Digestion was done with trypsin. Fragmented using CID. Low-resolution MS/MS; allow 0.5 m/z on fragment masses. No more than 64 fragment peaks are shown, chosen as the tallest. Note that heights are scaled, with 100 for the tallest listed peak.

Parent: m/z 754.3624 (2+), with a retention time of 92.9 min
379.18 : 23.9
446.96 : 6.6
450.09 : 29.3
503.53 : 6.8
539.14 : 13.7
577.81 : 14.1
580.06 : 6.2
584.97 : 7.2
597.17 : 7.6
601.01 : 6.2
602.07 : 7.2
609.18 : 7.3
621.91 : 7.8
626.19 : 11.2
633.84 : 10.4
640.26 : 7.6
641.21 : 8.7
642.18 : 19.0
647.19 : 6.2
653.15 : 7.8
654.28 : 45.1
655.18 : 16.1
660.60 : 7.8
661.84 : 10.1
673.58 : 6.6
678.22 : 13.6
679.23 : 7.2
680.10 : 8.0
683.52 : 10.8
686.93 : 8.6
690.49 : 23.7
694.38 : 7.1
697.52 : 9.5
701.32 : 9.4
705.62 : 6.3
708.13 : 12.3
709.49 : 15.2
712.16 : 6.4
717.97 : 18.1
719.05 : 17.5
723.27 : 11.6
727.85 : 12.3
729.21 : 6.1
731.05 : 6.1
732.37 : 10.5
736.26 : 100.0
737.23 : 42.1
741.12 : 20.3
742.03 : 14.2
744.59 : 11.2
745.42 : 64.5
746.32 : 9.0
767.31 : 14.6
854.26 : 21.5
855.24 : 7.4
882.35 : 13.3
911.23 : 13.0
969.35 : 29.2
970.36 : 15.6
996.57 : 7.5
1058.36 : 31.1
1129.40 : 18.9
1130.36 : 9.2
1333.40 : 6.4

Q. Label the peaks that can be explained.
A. 379.18 [y3+] | 450.09 [y4+] | 539.14 [b5+] | 577.81 [y11++] | 597.17 [y5+] | 609.18 [b6-NH3+] | 626.19 [b6+] | 642.18 [y12++] | 654.28 [y6+] | 655.18 [y6+ isotope] | 723.27 [b7-H2O+] | 741.12 [b7+] | 745.42 [prec-H2O++] | 767.31 [y7+] | 854.26 [b8+] | 855.24 [b8+ isotope] | 882.35 [y8+] | 911.23 [b9+] | 969.35 [y9+] | 970.36 [y9+ isotope] | 1058.36 [b10+] | 1129.40 [b11+] | 1130.36 [b11+ isotope] | 1333.40 [b13+]

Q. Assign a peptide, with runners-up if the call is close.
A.
1. (pyro)-QLEGQSDLGFAGFR (99%)

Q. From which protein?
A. Glucans biosynthesis protein D (mdoD, Q8X9V1), residues 149 to 162.

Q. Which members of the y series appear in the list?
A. y3, y4, y5, y6, y7, y8, y9, y11 and y12.

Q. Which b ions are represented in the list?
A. b5, b6, b7, b8, b9, b10, b11 and b13.